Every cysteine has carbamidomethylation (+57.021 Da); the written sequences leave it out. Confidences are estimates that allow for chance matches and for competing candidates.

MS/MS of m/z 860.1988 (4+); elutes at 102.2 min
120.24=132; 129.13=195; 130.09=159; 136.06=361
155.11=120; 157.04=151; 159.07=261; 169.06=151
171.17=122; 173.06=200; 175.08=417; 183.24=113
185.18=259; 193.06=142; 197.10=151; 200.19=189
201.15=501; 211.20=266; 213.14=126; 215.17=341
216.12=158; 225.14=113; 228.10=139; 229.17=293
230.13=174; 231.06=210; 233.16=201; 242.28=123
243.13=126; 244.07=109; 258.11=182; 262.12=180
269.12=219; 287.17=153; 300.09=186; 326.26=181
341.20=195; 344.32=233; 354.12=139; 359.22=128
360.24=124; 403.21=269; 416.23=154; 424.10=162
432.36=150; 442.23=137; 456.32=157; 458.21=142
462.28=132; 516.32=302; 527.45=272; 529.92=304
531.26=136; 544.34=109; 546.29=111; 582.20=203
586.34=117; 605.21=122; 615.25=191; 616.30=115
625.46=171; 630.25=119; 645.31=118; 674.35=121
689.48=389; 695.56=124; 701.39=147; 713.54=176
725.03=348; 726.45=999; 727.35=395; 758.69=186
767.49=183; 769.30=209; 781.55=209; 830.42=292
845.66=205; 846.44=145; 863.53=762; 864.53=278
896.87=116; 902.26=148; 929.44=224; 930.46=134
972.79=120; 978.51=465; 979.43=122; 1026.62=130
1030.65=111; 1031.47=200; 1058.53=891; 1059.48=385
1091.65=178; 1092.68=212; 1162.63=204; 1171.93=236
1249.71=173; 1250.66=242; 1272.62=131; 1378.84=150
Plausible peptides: {"VEAARPYAAEITNM(ox)LTELAGASALDHPLLVER": "99%"}
PTMs: oxidation on M14
Precursor error: +0.0 ppm
Share of listed intensity explained: 48%
Backbone bonds with an ion: 20 of 31
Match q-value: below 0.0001
From protein: ATP synthase gamma chain (atpG, A0R201)
Organism: Mycolicibacterium smegmatis
Neutral mass: 3436.766 Da
Annotated peaks: 136.06 imm(Y), 175.08 y(1), 201.15 a(2), 229.17 b(2), 287.17 y(2)-NH3, 300.09 b(3), 403.21 y(3), 432.36 y(7) 2+, 516.32 y(4), 529.92 b(10) 2+, 546.29 y(9) 2+, 586.34 b(11) 2+, 625.46 y(11) 2+, 689.48 y(13) 2+, 725.03 y(14) 2+, 726.45 y(6), 727.35 y(6) isotope, 767.49 b(14) 2+, 781.55 y(15) 2+, 830.42 a(8), 863.53 y(7), 864.53 y(7) isotope, 929.44 b(9), 930.46 b(9) isotope, 978.51 y(8), 979.43 y(8) isotope, 1026.62 y(19) 2+, 1058.53 b(10), 1059.48 b(10) isotope, 1091.65 y(9), 1162.63 y(10), 1249.71 y(11), 1272.62 b(12)

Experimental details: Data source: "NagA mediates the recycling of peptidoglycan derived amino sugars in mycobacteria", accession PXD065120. The specimen is from Mycolicibacterium smegmatis. Recorded for this sample: material: whole cells; medium: Middlebrook 7H9; time: mid-exponential phase (OD600 0.8); genotype: nagA deletion mutant. Enzyme used for proteolysis: trypsin. MS used: Orbitrap Fusion. Low-resolution MS/MS; allow 0.5 m/z on fragment masses.